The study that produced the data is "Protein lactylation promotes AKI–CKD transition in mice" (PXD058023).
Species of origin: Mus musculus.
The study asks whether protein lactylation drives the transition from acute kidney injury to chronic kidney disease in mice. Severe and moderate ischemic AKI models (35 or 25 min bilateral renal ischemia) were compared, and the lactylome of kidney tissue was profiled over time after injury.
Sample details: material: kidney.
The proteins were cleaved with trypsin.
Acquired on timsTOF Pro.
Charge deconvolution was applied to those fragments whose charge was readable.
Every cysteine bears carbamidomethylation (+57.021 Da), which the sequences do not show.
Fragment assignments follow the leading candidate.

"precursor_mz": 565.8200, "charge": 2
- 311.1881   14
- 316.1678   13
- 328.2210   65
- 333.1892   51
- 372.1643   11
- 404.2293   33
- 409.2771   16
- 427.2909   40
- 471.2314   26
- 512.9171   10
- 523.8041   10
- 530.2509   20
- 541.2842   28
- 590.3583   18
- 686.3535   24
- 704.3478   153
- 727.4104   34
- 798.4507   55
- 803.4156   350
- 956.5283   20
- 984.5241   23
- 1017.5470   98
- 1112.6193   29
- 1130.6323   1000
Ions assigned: [(333.1892, "y2 +WK"), (404.2293, "y3 +A"), (541.2842, "y4 +H"), (704.3478, "y5 +Y"), (803.4156, "y6 +V"), (1017.5470, "y7 +K[hydroxyisobutyryl]"), (328.2210, "b2 +LK[hydroxyisobutyryl]"), (427.2909, "b3 +V"), (590.3583, "b4 +Y"), (727.4104, "b5 +H"), (798.4507, "b6 +A"), (984.5241, "b7 +W"), (316.1678, "y2-NH3"), (409.2771, "b3-H2O"), (956.5283, "a7"), (1130.6323, "p"), (372.1643, "YHA internal"), (471.2314, "VYHA internal")]
Proposed peptide: LK[hydroxyisobutyryl]VYHAWK
Confidence: 90%
Lower-ranked matches: none found
Modifications: hydroxyisobutyrylation on K2 | Molecular formula: C56H83N13O12 | Calculated monoisotopic mass: 1129.6284 Da | Precursor error: -2.6 ppm | Explained intensity: 95% | Cleavages seen: 7 of 7 | From protein: Unconventional myosin-VI (Myo6, Q64331) | Position in protein: 1086-1093